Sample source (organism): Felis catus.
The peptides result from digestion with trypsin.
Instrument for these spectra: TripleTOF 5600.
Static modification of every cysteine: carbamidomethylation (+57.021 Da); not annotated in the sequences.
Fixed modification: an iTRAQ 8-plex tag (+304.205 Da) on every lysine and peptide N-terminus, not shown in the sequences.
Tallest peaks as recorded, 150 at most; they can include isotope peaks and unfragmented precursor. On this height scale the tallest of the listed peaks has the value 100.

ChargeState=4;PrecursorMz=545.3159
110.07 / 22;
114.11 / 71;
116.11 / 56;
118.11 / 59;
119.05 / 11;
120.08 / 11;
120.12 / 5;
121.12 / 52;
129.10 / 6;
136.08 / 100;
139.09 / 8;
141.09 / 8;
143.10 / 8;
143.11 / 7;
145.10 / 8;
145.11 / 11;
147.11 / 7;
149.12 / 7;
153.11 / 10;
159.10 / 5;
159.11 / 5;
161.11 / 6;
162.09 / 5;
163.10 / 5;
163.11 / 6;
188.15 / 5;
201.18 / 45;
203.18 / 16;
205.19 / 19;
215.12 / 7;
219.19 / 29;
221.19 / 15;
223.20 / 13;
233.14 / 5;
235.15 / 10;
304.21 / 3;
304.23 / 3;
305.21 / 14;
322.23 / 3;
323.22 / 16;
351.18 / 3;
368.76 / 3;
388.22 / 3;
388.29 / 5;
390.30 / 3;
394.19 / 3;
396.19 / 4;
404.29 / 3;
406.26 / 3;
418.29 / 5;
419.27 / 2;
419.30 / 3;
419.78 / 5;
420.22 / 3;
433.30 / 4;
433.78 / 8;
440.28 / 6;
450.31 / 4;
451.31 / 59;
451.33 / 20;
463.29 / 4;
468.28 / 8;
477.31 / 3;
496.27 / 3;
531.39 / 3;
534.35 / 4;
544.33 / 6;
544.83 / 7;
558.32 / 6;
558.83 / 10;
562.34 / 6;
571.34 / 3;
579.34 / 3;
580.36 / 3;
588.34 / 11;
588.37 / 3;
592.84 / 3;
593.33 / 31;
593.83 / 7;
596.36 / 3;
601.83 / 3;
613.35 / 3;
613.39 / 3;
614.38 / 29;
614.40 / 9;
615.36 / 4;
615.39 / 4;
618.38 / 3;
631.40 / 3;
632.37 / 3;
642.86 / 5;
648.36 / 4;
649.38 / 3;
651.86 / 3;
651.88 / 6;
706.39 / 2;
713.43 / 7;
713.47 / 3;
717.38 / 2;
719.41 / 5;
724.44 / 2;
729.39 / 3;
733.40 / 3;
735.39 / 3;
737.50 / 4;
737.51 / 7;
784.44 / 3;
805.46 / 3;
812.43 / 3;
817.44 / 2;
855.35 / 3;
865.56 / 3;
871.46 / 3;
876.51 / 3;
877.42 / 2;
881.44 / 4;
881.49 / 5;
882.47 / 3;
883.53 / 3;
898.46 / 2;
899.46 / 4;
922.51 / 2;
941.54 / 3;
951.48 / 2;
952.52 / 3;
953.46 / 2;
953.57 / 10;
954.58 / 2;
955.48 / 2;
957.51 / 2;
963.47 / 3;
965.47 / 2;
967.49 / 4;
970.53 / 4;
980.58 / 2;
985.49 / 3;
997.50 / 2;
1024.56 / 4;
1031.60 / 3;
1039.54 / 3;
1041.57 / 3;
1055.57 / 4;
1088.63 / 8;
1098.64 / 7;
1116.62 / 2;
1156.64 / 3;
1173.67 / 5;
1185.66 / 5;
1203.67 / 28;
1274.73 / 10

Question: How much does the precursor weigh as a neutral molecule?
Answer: Neutral mass: 2177.234 Da; formula: (m/z − 1.00728) × 4.

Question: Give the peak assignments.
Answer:
m/z 136.08: Imm-Y
m/z 114.11: reporter ion
m/z 118.11: reporter ion
m/z 451.31: y1
m/z 116.11: reporter ion
m/z 121.12: reporter ion
m/z 593.33: b5-H2O++
m/z 614.38: y2
m/z 1203.67: b5
m/z 305.21: cleaved tag
m/z 558.83: b4++
m/z 953.57: b3
m/z 433.78: b2++
m/z 468.28: b3-H2O++
m/z 713.43: y3
m/z 737.51: b1
m/z 593.83: b5-H2O++ isotope
m/z 1098.64: b4-H2O
m/z 651.88: b6++
m/z 120.12: reporter ion
m/z 642.86: b6-H2O++
m/z 1185.66: b5-H2O
m/z 648.36: y8-NH3++
m/z 733.40: b7++
m/z 876.51: y4
m/z 954.58: b3 isotope

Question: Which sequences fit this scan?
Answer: KESYSVYVYK, confident

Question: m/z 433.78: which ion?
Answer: The peak at m/z 433.78 is assigned to b2++, which represents the first 2 residues (KE), charge 2+.